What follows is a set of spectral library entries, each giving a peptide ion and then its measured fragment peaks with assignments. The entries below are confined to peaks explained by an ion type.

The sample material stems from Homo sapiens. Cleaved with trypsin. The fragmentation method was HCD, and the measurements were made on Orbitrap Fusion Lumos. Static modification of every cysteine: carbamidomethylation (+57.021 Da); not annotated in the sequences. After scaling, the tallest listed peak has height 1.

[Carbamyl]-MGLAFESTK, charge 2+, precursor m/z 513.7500
104.053(0.308) imm(M),
147.059(0.206) a1,
147.113(0.066) y1,
175.054(0.246) b1,
232.075(0.356) b2,
317.164(0.156) a3,
335.193(0.161) y3,
345.159(0.180) b3,
464.236(0.086) y4,
611.306(0.349) y5,
682.342(0.815) y6,
795.425(0.201) y7,
852.448(1.000) y8
Reliability: 90%